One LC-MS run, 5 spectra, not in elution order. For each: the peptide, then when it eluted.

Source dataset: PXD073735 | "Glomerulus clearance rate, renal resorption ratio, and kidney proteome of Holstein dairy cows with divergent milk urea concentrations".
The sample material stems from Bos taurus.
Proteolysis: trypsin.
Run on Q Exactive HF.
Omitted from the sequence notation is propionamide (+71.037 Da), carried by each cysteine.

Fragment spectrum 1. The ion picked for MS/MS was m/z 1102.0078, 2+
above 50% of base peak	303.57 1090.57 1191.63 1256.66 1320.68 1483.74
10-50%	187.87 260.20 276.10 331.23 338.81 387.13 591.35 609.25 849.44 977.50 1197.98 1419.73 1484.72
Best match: SDLEM[Oxidation]QYETLQEELM[Oxidation]ALK (99%)
Peak labels: 260.20 -> y2, 276.10 -> int(M[Oxidation]Q), 331.23 -> y3, 591.35 -> y5, 849.44 -> y7, 977.50 -> y8, 1090.57 -> y9, 1191.63 -> y10, 1320.68 -> y11, 1419.73 -> y12-64, 1483.74 -> y12
Eluted at 80.6 min

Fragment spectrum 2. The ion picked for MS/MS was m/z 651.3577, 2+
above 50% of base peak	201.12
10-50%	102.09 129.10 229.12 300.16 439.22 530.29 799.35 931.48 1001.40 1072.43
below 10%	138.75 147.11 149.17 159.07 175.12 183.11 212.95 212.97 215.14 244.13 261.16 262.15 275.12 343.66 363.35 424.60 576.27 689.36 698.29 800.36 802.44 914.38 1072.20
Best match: LEKELLAQDSR (99%)
Peak labels: 175.12 -> y1, 215.14 -> a2, 262.15 -> y2, 530.29 -> y9^2+, 576.27 -> y5, 689.36 -> y6, 802.44 -> y7, 931.48 -> y8
Probably co-isolated: DIASDTSGDYEK, 2+, precursor 650.78. Ions: 147.11 -> y1, 229.12 -> b2, 300.16 -> b3, 439.22 -> y3, 799.35 -> y7, 1001.40 -> y9, 1072.43 -> y10
Eluted at 29.5 min

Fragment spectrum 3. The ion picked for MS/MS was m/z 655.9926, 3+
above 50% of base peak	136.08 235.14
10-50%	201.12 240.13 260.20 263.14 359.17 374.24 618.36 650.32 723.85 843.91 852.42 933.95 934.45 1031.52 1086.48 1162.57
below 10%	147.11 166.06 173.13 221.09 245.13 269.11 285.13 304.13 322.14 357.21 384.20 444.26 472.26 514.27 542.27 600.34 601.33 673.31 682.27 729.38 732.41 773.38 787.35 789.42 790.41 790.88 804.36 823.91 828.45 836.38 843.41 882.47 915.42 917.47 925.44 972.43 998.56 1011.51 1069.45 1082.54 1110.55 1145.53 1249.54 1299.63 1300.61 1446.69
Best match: VYGTVFHMNQGNPFNLK (99%)
Peak labels: 136.08 -> imm. Y, 147.11 -> y1, 173.13 -> int(TV-28), 201.12 -> int(TV), 221.09 -> int(YG), 235.14 -> a2, 245.13 -> b2-18, 260.20 -> y2, 263.14 -> b2, 269.11 -> int(HM), 285.13 -> int(FH), 304.13 -> int(YGT-18), 322.14 -> int(YGT), 357.21 -> y3-17, 359.17 -> int(NPF), 374.24 -> y3, 384.20 -> int(VFH), 472.26 -> int(PFNL), 601.33 -> y5-17, 618.36 -> y5, 650.32 -> y11^2+, 723.85 -> y12^2+, 732.41 -> y6, 773.38 -> y13^2+, 789.42 -> y7, 823.91 -> y14^2+, 843.41 -> y15-18^2+, 843.91 -> y15-17^2+, 852.42 -> y15^2+, 925.44 -> y16-17^2+, 933.95 -> y16^2+, 934.45 -> y16^2+ isotope, 1031.52 -> y9, 1145.53 -> y10-17, 1162.57 -> y10, 1299.63 -> y11, 1446.69 -> y12
Eluted at 61.7 min

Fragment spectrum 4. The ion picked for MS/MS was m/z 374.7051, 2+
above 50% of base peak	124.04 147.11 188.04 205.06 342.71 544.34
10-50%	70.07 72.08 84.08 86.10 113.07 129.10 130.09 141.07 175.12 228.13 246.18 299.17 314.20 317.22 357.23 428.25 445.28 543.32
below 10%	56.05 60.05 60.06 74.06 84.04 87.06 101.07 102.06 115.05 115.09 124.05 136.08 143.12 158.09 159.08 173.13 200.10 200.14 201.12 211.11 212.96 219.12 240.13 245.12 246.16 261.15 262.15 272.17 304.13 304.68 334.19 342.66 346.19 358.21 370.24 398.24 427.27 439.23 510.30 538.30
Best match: GM[Oxidation]VQAVK (99%)
Peak labels: 72.08 -> imm. V, 84.04 -> imm. Q-17, 84.08 -> imm. K-17, 101.07 -> imm. Q, 129.10 -> y1-18, 130.09 -> y1-17, 141.07 -> b2-64, 147.11 -> y1, 205.06 -> b2, 240.13 -> b3-64, 246.18 -> y2, 299.17 -> int(VQA), 304.13 -> b3, 314.20 -> y6-64^2+, 317.22 -> y3, 342.71 -> precursor-64^2+, 346.19 -> y6^2+, 398.24 -> int(VQAV), 427.27 -> y4-18, 428.25 -> y4-17, 445.28 -> y4, 538.30 -> b6-64, 544.34 -> y5
Eluted at 9.3 min

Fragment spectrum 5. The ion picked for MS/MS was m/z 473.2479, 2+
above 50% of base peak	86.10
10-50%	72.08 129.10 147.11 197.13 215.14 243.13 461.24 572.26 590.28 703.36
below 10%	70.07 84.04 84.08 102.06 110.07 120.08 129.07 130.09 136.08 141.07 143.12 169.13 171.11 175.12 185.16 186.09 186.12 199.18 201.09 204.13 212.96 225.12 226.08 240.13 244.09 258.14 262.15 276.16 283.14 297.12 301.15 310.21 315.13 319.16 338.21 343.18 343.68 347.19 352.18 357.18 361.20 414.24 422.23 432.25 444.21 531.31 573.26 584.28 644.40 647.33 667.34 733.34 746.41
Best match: ELLENAEK (98%)
Peak labels: 84.04 -> imm. E-18, 84.08 -> imm. K-17, 86.10 -> imm. L/I, 102.06 -> a1, 129.10 -> y1-18, 130.09 -> y1-17, 147.11 -> y1, 186.09 -> int(NA), 201.09 -> int(AE), 215.14 -> a2, 225.12 -> b2-18, 226.08 -> int(EN-18), 243.13 -> b2, 244.09 -> int(EN), 258.14 -> y2-18, 276.16 -> y2, 297.12 -> int(ENA-18), 315.13 -> int(ENA), 338.21 -> b3-18, 343.18 -> y6-18^2+, 347.19 -> y3, 352.18 -> y6^2+, 357.18 -> int(LEN), 461.24 -> y4, 572.26 -> y5-18, 590.28 -> y5, 703.36 -> y6
Eluted at 26.9 min